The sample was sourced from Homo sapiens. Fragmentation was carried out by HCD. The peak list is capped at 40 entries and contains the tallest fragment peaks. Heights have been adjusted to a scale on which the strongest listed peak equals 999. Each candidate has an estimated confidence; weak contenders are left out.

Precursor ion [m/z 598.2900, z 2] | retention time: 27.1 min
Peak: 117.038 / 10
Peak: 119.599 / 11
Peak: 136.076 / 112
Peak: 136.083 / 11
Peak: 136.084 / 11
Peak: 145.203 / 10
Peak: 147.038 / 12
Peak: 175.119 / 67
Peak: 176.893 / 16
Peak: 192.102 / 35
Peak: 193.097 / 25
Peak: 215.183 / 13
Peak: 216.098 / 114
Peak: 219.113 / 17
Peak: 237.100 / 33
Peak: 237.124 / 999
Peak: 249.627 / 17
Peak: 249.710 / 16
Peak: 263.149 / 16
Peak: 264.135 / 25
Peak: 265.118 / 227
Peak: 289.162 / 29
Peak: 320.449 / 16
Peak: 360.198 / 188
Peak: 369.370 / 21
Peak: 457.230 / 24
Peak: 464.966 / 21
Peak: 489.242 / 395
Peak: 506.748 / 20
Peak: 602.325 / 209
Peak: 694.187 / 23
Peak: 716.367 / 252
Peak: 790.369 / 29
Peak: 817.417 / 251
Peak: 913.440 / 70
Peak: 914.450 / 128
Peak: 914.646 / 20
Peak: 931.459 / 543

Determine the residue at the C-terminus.
The residue is arginine (R).

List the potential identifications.
TYNTNIEANR
Confidence in the match: 0.99

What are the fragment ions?
237.124 (a2), 931.459 (y8), 489.242 (y4), 716.367 (y6), 817.417 (y7), 265.118 (b2), 602.325 (y5), 360.198 (y3), 216.098 (internal-NT), 136.076 (Imm-Y), 913.440 (y8-H2O), 175.119 (y1), 289.162 (y2), 457.230 (y8-H2O++)

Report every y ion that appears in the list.
y1, y2, y3, y4, y5, y6, y7 and y8.

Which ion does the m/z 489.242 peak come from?
The signal at m/z 489.242 corresponds to y4, namely the last 4 residues (EANR), charge 1+.